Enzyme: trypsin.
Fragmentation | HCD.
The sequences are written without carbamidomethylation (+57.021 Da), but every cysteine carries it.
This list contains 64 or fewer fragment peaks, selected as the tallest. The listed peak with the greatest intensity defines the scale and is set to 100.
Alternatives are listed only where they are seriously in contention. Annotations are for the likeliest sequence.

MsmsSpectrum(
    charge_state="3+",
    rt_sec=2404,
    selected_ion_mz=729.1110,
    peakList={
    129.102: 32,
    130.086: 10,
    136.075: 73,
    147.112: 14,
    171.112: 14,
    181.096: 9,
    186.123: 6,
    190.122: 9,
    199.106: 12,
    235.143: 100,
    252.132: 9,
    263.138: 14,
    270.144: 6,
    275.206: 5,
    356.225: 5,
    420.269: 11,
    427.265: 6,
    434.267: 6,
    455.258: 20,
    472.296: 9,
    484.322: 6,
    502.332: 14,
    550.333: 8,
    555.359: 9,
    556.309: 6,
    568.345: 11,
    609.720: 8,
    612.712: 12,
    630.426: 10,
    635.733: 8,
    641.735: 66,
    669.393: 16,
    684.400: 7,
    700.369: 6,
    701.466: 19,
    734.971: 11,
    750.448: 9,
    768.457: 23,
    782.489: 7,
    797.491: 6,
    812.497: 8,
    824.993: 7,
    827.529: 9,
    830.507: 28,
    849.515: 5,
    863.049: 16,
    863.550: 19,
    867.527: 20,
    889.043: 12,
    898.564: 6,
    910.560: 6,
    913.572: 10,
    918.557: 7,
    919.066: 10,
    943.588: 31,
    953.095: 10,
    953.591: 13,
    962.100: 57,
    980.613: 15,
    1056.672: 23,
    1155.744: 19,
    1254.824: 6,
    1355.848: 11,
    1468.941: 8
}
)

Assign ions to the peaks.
{"y1-H2O": 129.102, "y1-NH3": 130.086, "Imm-Y": 136.075, "y1": 147.112, "PT-CO internal": 171.112, "PT-H2O internal": 181.096, "GK internal": 186.123, "PT internal": 199.106, "a2": 235.143, "PTA-H2O internal": 252.132, "b2": 263.138, "PTA internal": 270.144, "y2": 275.206, "KNL internal": 356.225, "AKNL internal": 427.265, "PTAGK internal": 455.258, "y8(2+)": 472.296, "y4-H2O": 484.322, "y4": 502.332, "PTAGKL internal": 568.345, "y5": 630.426, "y18(3+)": 641.735, "b7-NH3": 700.369, "y6": 701.466, "y13(2+)": 734.971, "y7-H2O": 812.497, "y15(2+)": 827.529, "y7": 830.507, "y16(2+)": 863.049, "y16(2+) isotope": 863.550, "y17(2+)": 913.572, "y8": 943.588, "y18-H2O(2+)": 953.095, "y18-NH3(2+)": 953.591, "y18(2+)": 962.100, "y9": 1056.672, "y10": 1155.744, "y13": 1468.941}

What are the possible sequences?
YVPTAGKLTVVILEAKNLKK [99%]